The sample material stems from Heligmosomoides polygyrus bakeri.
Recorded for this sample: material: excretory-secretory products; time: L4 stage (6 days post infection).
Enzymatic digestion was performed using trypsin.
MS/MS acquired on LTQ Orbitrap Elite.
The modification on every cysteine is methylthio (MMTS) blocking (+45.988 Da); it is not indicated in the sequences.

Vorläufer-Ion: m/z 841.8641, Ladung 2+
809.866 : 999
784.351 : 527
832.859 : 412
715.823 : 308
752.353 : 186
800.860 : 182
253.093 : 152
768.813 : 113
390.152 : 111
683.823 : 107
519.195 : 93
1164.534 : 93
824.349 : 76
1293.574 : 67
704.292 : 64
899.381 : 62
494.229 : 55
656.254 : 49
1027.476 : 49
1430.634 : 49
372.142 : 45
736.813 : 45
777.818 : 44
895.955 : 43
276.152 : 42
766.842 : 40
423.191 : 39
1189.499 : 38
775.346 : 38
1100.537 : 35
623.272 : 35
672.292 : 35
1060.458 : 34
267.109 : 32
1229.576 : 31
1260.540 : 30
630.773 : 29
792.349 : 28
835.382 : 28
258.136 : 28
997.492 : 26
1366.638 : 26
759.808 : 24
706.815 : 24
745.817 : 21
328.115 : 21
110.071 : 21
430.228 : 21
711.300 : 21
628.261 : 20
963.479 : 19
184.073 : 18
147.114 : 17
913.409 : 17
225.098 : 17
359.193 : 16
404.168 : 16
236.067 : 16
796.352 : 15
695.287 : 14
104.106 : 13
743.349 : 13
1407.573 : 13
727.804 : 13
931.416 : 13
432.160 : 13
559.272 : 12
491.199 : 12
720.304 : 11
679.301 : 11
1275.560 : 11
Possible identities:
1) DHHEHKFEEAM[Oxidation]EK - 0.99
Molecular formula: C71H103N21O25S
Calculated mass: 1681.7155 Da
Mass error: -1.1 ppm
Matched intensity: 82%
Cleavages seen: 11 of 12
Neutral mass: 1681.714 Da
Residues the ladder does not order: D1-H2
Fragment ions: 809.87 -> prec-CH4SO++; 784.35 -> b6; 832.86 -> prec-H2O++; 715.82 -> y11++; 253.09 -> b2; 768.81 -> b12++; 390.15 -> b3; 683.82 -> y11-CH4SO++; 519.20 -> b4; 1164.53 -> y9; 1293.57 -> y10; 704.29 -> b11++; 899.38 -> y7; 494.23 -> y4; 656.25 -> b5; 1027.48 -> y8; 1430.63 -> y11; 372.14 -> b3-H2O; 276.15 -> y2; 423.19 -> y3; 1189.50 -> b9; 775.35 -> y12-H2O++; 1100.54 -> y9-CH4SO; 623.27 -> y5; 1060.46 -> b8; 267.11 -> int. HE; 1229.58 -> y10-CH4SO; 1260.54 -> b10; 630.77 -> b10++; 835.38 -> y7-CH4SO; 1366.64 -> y11-CH4SO; 759.81 -> b12-H2O++; 706.82 -> y11-H2O++; 110.07 -> immonium H; 430.23 -> y4-CH4SO; 628.26 -> a5; 963.48 -> y8-CH4SO; 147.11 -> y1; 913.41 -> b7-H2O; 225.10 -> a2; 359.19 -> y3-CH4SO; 404.17 -> int. HHE; 695.29 -> b11-H2O++; 1407.57 -> b11; 931.42 -> b7; 559.27 -> y5-CH4SO; 491.20 -> a4; 1275.56 -> y10-H2O